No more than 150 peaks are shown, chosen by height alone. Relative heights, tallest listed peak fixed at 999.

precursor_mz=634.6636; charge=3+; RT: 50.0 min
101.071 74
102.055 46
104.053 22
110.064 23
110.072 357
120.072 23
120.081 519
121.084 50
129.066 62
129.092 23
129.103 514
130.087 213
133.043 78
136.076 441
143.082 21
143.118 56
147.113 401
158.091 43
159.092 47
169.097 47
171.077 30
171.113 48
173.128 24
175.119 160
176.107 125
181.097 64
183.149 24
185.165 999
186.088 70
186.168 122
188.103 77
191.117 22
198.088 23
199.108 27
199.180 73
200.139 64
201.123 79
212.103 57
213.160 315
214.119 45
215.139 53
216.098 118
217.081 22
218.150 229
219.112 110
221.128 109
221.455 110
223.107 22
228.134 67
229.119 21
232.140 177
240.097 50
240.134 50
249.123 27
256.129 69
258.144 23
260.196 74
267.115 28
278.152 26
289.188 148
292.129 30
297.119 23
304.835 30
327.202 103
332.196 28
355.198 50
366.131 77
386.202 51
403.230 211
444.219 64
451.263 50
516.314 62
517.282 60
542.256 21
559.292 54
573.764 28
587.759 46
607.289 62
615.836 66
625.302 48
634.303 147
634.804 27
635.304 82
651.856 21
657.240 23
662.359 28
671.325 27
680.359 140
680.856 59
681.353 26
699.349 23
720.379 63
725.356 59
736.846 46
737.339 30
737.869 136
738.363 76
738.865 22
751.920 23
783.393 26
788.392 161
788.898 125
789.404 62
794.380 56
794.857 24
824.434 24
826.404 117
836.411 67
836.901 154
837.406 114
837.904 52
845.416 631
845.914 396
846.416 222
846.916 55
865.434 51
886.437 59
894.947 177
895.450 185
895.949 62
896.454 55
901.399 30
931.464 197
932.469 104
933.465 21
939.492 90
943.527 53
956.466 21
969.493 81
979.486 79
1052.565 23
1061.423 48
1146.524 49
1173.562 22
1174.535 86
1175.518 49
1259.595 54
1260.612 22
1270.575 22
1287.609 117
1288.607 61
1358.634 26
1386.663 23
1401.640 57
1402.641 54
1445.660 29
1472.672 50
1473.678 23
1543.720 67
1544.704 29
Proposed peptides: {"IVNTDELGRDC[Carbamidomethyl]LINAAK": "99%"}
Calculated monoisotopic mass: 1900.9677 Da; Precursor mass error: +0.7 ppm; Explained intensity: 54%; Cleavages seen: 12 of 16; Protein match: T-complex protein 1 subunit alpha (TCP1, P17987); Protein positions: 137-153; Organism: Homo sapiens; Stretches of unproven order: G8-L12
Assigned peaks:
- a2, 185.165
- y15^2, 845.416
- y1-H2O, 129.103
- y1, 147.113
- y15^2 13C, 845.914
- b2, 213.160
- y2, 218.150
- y15^2 13C2, 846.416
- y1-NH3, 130.087
- y4, 403.230
- y16^2 13C, 895.450
- y16^2, 894.947
- y14^2, 788.392
- y15-NH3^2, 836.901
- y3, 289.188
- y12^2, 680.359
- y13^2, 737.869
- y14^2 13C, 788.898
- a2 13C, 186.168
- internal NT, 216.098
- y15-NH3^2 13C, 837.406
- b3, 327.202
- y2-NH3, 201.123
- immonium C(cam), 133.043
- internal NT-CO, 188.103
- y13^2 13C, 738.363
- internal NA, 186.088
- internal IN, 228.134
- y15-H2O^2, 836.411
- y11^2, 615.836
- y8-NH3^2, 444.219
- y2-H2O, 200.139
- y14^2 13C2, 789.404
- y16^2 13C2, 895.949
- y5, 516.314
- y12^2 13C, 680.856
- internal LG-CO, 143.118
- y16^2 13C3, 896.454
- y15^2 13C3, 846.916
- y10^2, 559.292
- y15-NH3^2 13C2, 837.904
- y4-NH3, 386.202
- internal LG, 171.113
- immonium E, 102.055
- internal VN, 214.119
- internal NA-CO, 158.091
- y12^2 13C2, 681.353
- b12, 1386.663
- internal NT-H2O, 198.088
- y13^2 13C2, 738.865
- internal TD, 217.081
- internal AA, 143.082

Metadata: The origin of the sample is Homo sapiens. Sample conditions: material: liver tissue; method: LC-MS/MS, Q Exactive HF. Fragmentation: HCD.